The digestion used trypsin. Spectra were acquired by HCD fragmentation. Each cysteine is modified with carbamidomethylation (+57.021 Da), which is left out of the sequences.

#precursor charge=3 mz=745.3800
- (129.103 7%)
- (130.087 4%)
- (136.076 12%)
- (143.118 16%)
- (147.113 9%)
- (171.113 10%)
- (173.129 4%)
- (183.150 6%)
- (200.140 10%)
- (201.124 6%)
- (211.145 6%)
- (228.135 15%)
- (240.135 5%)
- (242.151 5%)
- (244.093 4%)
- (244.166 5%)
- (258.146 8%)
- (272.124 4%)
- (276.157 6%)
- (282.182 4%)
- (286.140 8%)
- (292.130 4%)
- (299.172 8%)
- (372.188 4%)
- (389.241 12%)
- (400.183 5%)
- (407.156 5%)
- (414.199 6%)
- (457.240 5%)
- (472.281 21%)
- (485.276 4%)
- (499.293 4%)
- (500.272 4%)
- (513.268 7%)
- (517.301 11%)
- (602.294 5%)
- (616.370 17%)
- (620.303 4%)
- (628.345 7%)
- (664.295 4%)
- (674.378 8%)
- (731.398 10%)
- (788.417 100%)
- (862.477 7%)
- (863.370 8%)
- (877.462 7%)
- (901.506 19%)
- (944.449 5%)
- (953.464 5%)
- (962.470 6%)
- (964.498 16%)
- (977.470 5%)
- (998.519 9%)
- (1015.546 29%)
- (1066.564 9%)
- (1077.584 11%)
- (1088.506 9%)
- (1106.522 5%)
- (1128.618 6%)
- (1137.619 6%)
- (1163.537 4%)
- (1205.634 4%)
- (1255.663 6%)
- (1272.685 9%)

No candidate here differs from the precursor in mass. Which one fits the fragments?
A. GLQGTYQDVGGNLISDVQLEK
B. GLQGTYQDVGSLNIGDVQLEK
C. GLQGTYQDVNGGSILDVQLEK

Pick B, GLQGTYQDVGSLNIGDVQLEK.

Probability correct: 99%
Annotated peaks: 147.113 = y1, 276.157 = y2, 389.241 = y3, 517.301 = y4, 616.370 = y5, 731.398 = y6, 788.417 = y7, 901.506 = y8, 1015.546 = y9, 1128.618 = y10, 1272.685 = y12, 171.113 = b2, 299.172 = b3, 457.240 = b5, 620.303 = b6, 962.470 = b9, 1106.522 = b11, 129.103 = y1-H2O, 130.087 = y1-NH3, 258.146 = y2-H2O, 499.293 = y4-H2O, 500.272 = y4-NH3, 998.519 = y9-NH3, 1255.663 = y12-NH3, 602.294 = b6-H2O, 944.449 = b9-H2O, 1088.506 = b11-H2O, 143.118 = a2, 173.129 = int(SL-CO), 200.140 = int(LN-CO), 201.124 = int(SL), 228.135 = int(LN), 242.151 = int(LQ), 244.093 = int(QD), 272.124 = int(DVG), 286.140 = int(IGD), 292.130 = int(YQ), 372.188 = int(GSLN), 400.183 = int(QDVG), 407.156 = int(YQD), 136.076 = Imm-Y